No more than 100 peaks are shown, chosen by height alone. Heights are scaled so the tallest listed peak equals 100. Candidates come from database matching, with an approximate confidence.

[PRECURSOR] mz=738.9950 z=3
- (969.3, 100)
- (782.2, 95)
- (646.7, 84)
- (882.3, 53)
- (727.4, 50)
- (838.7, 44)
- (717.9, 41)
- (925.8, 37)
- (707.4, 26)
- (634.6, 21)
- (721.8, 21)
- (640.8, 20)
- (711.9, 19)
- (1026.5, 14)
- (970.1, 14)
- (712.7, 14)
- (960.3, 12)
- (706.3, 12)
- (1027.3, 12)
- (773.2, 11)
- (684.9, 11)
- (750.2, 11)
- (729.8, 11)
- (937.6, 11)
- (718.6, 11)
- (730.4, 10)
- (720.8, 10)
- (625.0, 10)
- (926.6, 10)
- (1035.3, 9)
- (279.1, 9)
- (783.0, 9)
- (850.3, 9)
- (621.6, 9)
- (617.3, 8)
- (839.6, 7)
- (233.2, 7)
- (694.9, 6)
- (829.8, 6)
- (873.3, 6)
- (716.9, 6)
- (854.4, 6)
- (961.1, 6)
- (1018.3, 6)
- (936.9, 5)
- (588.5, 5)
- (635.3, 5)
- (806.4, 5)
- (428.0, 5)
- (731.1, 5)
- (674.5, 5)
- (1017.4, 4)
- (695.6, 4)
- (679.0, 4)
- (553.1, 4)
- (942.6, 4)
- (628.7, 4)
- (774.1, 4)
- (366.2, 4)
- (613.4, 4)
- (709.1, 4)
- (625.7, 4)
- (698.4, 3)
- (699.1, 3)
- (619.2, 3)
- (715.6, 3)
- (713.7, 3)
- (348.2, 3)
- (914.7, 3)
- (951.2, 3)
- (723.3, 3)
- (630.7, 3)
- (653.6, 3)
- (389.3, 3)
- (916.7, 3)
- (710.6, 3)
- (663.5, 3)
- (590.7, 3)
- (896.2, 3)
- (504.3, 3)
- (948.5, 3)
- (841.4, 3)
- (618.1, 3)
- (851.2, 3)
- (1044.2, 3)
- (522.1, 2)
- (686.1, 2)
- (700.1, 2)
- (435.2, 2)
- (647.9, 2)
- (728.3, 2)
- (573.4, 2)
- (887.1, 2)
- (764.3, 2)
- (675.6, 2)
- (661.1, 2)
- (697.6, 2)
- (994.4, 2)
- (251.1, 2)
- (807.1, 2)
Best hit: YDSSSISSM[+15.9949]HSYHSLQNQK (confidence 0.99)
Monoisotopic mass: 2213.9648 Da
Error: -0.7 ppm
Explained intensity: 44%
Bonds covered: 11 of 18
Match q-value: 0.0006
Order not fixed by the main ion series: Y1-D2, S7-M9, H10-Y12, S14-L15, N17-Q18
Matched peaks:
251.1,a2
279.1,b2
366.2,b3
389.3,y3
621.6,y10(2+)
646.7,y17(3+)
750.2,b13(2+)
782.2,y13(2+)
838.7,y14(2+)
850.3,b15(2+)
854.4,y7
882.3,y15(2+)
925.8,y16(2+)
969.3,y17(2+)
1035.3,b18(2+)

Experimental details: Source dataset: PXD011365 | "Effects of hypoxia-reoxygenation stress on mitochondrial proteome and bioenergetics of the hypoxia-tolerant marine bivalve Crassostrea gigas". Sample from Magallana gigas. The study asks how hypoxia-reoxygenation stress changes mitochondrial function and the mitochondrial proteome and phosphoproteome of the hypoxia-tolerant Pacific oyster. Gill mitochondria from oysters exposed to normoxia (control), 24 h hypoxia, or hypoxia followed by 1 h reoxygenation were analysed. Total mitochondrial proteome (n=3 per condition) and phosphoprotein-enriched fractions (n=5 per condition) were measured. Proteins were digested with trypsin. Fragmentation was carried out by CID. The fragment scans are low resolution (about ±0.5 m/z).